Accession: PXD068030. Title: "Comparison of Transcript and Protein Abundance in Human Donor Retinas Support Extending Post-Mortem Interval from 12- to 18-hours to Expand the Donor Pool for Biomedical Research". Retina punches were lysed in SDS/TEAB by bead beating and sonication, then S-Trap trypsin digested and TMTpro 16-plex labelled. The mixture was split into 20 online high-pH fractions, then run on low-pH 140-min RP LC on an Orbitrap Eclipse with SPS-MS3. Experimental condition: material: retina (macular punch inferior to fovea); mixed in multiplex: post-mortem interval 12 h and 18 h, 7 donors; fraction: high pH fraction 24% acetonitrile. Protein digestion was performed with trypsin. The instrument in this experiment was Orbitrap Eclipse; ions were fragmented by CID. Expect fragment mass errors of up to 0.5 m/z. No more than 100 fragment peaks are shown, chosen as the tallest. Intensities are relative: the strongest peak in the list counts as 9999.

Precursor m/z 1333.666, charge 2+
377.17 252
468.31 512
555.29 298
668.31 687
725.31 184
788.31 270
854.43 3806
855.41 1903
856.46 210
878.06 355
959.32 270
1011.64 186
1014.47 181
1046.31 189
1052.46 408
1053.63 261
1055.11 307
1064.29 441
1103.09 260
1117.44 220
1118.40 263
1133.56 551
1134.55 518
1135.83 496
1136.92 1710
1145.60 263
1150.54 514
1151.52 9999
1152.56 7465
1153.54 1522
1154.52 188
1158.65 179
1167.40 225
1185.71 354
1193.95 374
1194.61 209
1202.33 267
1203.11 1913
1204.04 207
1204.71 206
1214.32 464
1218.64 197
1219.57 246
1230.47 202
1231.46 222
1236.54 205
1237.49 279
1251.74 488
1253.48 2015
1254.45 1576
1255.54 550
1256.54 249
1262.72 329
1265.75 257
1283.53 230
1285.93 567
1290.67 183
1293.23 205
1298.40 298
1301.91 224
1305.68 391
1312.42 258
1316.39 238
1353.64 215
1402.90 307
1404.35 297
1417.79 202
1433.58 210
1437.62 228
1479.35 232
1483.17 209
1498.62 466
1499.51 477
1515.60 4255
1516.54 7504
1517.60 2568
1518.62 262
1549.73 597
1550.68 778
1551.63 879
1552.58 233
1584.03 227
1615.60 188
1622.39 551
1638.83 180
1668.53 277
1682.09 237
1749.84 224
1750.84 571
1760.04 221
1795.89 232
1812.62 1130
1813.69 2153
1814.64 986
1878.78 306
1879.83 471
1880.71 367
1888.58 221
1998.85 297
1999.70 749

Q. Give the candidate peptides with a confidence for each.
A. [TMTpro]-YSIGEPTVPSTLAEEFTYNPF
Estimated confidence: 99%

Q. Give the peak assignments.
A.
- 1151.52: b8
- 1152.56: b8 iso1
- 1515.60: y13
- 854.43: b5
- 855.41: b5 iso1
- 1812.62: y16
- 668.31: b3
- 1549.73: b12
- 1133.56: b8-H2O
- 468.31: b1
- 1499.51: y13-NH3 iso1
- 1498.62: y13-NH3
- 1052.46: b7
- 1878.78: b15
- 555.29: b2
- 1998.85: y18
- 788.31: y6
- 1053.63: b7 iso1
- 377.17: y3
- 1749.84: b14
- 1117.44: y9
- 1230.47: y10
- 1046.31: y8
- 725.31: b4

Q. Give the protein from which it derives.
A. Hydroxyacylglutathione hydrolase, mitochondrial (HAGH, Q16775), residues 252 to 272.

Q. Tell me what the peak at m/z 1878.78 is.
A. m/z 1878.78, ion b15, the first 15 residues (YSIGEPTVPSTLAEE), charge 1+.

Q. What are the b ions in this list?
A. b1, b2, b3, b4, b5, b7, b8, b12, b14 and b15.